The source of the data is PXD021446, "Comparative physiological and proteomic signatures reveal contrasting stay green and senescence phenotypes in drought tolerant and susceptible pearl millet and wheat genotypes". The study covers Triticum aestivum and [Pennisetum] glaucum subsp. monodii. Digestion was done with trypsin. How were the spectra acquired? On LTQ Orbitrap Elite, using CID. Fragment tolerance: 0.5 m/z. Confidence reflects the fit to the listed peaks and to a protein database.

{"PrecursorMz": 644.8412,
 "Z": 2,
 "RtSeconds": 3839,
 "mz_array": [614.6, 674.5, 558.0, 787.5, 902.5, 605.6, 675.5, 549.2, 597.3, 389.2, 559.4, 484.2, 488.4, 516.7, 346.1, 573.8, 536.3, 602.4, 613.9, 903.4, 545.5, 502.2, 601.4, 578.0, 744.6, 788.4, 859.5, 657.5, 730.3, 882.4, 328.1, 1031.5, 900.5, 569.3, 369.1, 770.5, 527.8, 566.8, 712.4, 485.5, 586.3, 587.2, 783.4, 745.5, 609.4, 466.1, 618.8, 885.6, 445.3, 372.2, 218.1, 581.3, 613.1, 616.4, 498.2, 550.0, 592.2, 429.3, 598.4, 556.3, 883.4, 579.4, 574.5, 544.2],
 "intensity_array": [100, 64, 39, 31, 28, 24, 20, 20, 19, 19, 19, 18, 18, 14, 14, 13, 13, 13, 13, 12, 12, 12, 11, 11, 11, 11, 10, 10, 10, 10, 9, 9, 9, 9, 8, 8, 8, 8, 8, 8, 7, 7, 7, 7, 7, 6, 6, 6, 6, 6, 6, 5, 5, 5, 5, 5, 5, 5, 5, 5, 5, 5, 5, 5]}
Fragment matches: 218.1 [y(2)+] | 389.2 [y(3)+] | 488.4 [y(4)+] | 559.4 [y(5)+] | 674.5 [y(6)+] | 787.5 [y(7)+] | 902.5 [y(8)+] | 1031.5 [y(9)+] | 566.8 [y(10)++] | 502.2 [b(5)+] | 730.3 [b(7)+] | 900.5 [b(9)+] | 536.3 [b(10)++] | 372.2 [y(3)-NH3+] | 770.5 [y(7)-NH3+] | 885.6 [y(8)-NH3+] | 558.0 [y(10)-H2O++] | 369.1 [b(4)-H2O+] | 484.2 [b(5)-H2O+] | 597.3 [b(6)-H2O+] | 712.4 [b(7)-H2O+] | 783.4 [b(8)-H2O+] | 882.4 [b(9)-H2O+] | 598.4 [b(6)-H2O+ iso1] | 675.5 [y(6)+ iso1] | 788.4 [y(7)+ iso1] | 883.4 [b(9)-H2O+ iso1] | 903.4 [y(8)+ iso1]
First choice: VGTEDIDAVK[+43.0058]AK
Match confidence: 0.90
Molecular formula: C54H93N15O21 | Calculated monoisotopic mass: 1287.6670 Da | Backbone bonds with an ion: 9 of 11 | Measured neutral mass: 1287.668 Da